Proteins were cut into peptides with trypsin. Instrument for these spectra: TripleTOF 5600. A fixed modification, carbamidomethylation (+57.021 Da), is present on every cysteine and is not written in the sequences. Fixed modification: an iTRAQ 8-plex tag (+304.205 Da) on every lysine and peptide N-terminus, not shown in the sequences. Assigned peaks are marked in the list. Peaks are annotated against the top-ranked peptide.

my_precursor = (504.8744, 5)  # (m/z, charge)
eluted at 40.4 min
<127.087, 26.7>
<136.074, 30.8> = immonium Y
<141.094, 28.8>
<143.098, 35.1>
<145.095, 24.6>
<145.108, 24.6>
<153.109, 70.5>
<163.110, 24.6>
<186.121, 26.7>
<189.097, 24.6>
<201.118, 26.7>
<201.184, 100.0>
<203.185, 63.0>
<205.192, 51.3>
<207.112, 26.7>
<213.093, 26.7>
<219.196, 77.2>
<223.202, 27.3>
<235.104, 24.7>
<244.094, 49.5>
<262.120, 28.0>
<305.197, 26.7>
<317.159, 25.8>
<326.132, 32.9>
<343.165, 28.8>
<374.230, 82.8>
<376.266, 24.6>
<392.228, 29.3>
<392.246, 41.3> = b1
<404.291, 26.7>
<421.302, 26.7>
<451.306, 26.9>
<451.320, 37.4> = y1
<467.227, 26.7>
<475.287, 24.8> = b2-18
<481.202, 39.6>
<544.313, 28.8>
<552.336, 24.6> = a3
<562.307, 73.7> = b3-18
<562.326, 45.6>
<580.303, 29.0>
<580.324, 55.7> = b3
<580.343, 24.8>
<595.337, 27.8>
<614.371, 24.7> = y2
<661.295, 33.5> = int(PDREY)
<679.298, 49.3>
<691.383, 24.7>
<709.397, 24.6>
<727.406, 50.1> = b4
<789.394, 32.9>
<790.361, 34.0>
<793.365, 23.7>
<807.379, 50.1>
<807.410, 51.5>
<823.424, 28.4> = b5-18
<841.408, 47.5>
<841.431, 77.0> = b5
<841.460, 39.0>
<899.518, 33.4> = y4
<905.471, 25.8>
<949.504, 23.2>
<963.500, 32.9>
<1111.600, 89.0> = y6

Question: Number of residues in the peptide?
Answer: It has 16 residues.

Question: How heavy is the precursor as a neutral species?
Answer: Take the m/z, subtract 1.00728, multiply what remains by 5, and you get 2519.336 Da.

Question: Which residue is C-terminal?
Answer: K (lysine).

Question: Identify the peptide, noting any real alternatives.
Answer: STSFNVQDLLPDREYK
Reliability: 0.99
Lower-ranked matches: nothing close

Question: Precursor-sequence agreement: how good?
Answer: Since the calculated m/z is 504.8769, the error works out to -5.0 ppm.